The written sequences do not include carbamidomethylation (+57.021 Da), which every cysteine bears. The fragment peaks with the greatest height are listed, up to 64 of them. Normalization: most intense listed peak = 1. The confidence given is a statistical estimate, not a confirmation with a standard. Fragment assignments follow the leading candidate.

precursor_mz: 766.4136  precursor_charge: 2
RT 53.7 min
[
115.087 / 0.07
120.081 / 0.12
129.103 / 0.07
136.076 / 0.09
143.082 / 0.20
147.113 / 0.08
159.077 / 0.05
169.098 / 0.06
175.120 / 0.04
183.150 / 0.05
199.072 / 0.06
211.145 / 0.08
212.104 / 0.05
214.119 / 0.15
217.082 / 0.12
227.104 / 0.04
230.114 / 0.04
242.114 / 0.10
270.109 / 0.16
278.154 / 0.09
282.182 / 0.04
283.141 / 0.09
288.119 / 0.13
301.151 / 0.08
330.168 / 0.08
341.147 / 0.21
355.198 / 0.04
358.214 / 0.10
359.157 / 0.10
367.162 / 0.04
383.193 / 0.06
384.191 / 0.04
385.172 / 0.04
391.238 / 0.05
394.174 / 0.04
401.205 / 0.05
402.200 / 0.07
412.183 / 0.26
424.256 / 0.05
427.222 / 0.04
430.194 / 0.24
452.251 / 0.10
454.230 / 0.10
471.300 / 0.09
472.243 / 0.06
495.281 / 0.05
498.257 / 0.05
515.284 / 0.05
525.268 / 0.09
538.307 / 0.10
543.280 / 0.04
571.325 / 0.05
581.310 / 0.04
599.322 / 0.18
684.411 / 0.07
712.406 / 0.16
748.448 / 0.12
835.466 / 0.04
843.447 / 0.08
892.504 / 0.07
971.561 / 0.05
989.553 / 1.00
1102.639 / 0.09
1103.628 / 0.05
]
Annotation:
147.113	y1 +K
278.154	y2 +M
391.238	y3 +I
538.307	y4 +F
748.448	y6 +PI
892.504	y8 +GS
989.553	y9 +P
495.281	y9^2
1102.639	y10 +I
143.082	b2 +AA
214.119	b3 +A
301.151	b4 +S
430.194	b5 +E
543.280	b6 +I
129.103	y1-H2O
283.141	b4-H2O
412.183	b5-H2O
525.268	b6-H2O
115.087	a2
402.200	a5
515.284	a6
159.077	int(AS)
183.150	int(IP-CO)
199.072	int(SE-H2O)
211.145	int(IP)
212.104	int(AAS-H2O)
217.082	int(SE)
230.114	int(AAS)
242.114	int(PGS)
270.109	int(ASE-H2O)
288.119	int(ASE)
330.168	int(SEI)
355.198	int(IPGS)
358.214	int(PIF)
359.157	int(AASE)
401.205	int(ASEI)
427.222	int(SEIP)
452.251	int(PGSPI)
471.300	int(PIFI)
599.322	int(PGSPIF)
120.081	imm(F)
Putative peptide: AAASEIPGSPIFIMK
Est. probability: 0.99
Calculated mass: 1530.8116 Da
Precursor error: +0.7 ppm
Intensity explained: 76%
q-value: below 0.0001

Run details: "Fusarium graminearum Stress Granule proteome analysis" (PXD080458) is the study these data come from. This one is from Fusarium graminearum. For digestion, trypsin was used. Which instrument? Q Exactive.